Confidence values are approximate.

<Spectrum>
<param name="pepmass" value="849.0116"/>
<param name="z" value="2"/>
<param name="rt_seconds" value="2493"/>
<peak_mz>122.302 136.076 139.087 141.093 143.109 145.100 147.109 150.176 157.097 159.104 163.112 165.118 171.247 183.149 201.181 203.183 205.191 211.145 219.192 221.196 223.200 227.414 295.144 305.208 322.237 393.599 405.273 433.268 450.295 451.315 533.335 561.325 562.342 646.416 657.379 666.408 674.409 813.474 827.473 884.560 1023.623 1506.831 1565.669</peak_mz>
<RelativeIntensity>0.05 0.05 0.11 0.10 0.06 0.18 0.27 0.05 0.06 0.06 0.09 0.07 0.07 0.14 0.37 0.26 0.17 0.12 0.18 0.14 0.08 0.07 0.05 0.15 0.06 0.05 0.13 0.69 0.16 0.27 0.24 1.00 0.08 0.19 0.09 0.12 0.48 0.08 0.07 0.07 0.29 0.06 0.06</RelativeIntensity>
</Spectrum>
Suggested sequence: [+304.2054]-QQIPIFSQK[+304.2054] - 99%
PTMs: an iTRAQ 8-plex tag on the N-terminus and an iTRAQ 8-plex tag on K9 | Molecular formula: C64[13C]14H129N19[15N]2O20 | Monoisotopic mass: 1696.0133 Da | Precursor error: -2.7 ppm | Matched intensity: 47% | Cleavages seen: 6 of 8 | Organism: Capra hircus | Observed mass: 1696.009 Da
Marked peaks: 405.273 (a1), 433.268 (b1), 451.315 (y1), 533.335 (a2), 561.325 (b2), 562.342 (y2-NH3), 646.416 (a3), 657.379 (b3-NH3), 666.408 (y3), 674.409 (b3), 813.474 (y4)

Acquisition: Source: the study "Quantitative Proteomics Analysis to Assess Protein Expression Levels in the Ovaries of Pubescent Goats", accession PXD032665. The origin of the sample is Capra hircus. Sample details: strain: Anhui white goat; material: ovary; itraq mix: prepubertal and pubertal ovaries. Enzyme used for proteolysis: trypsin. The instrument in this experiment was Q Exactive HF.